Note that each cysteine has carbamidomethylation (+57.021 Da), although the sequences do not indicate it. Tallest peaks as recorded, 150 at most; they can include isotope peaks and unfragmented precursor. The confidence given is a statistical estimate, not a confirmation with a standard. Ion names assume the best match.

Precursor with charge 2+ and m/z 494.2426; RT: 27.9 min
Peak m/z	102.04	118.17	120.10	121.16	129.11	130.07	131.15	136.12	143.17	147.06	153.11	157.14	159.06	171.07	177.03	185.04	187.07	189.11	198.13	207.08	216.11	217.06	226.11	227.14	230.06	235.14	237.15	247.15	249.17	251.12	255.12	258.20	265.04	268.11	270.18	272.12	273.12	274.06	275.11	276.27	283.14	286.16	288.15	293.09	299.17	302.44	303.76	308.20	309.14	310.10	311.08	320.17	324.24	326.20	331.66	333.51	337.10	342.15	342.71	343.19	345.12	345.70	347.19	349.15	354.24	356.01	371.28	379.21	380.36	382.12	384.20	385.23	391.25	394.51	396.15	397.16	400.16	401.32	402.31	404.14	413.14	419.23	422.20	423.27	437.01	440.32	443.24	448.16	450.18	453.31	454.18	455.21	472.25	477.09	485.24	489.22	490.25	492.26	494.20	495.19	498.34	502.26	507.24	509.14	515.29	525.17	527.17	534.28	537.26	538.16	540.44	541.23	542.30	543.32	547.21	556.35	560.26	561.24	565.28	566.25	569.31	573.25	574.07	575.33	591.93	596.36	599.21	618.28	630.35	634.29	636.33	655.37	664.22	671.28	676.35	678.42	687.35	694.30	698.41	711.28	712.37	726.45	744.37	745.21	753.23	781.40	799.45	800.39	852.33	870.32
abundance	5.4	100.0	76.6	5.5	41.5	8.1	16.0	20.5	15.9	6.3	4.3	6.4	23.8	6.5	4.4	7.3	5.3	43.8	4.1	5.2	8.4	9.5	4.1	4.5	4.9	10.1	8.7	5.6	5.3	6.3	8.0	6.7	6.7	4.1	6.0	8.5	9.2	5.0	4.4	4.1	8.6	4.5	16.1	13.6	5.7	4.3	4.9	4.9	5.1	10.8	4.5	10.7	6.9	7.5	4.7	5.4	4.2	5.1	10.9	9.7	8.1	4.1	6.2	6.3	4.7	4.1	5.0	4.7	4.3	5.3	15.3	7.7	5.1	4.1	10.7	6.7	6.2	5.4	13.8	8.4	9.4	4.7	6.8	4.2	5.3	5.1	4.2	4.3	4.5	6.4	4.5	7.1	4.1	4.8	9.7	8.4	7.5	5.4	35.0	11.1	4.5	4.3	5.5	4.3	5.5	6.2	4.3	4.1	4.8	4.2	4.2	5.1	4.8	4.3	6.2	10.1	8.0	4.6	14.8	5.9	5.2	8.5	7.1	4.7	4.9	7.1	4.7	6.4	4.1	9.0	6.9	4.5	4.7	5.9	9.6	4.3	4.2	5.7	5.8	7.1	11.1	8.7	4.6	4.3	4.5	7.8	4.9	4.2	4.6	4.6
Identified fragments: y(1) 118.17; imm(F) 120.10; imm(Y) 136.12; y(2) 189.11; b(3)-H2O 255.12; y(3)-H2O 258.20; b(3) 273.12; b(4)-H2O 384.20; b(4) 402.31; precursor-H2O^2 485.24; b(5) 565.28; b(5) isotope 566.25; b(6)-H2O 694.30; b(6) 712.37; b(7)-H2O 781.40; b(7) 799.45
Top candidate: GSKEYFSAV
Match confidence: 99%
Modified residues: none | Elemental formula: C45H66N10O15 | Calculated mass: 986.4709 Da | Precursor mass error: -0.3 ppm | Bond coverage: 6 of 8 | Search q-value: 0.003 | From protein: Peroxiredoxin (thioredoxin peroxidase, Q9FE86)

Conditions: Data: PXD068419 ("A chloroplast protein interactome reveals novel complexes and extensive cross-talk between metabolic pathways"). Derived from Chlamydomonas reinhardtii. Sample details: material: cells; genotype: expressing Venus-3xFLAG-tagged chloroplast protein; treatment: anti-FLAG affinity purification; medium: TP medium, air bubbling, 150 umol photons m-2 s-1 light; extract: FLAG pull-down eluate, in-gel tryptic digest. Digest: trypsin. These spectra were measured on Orbitrap Fusion Lumos. Fragment tolerance: 0.5 m/z.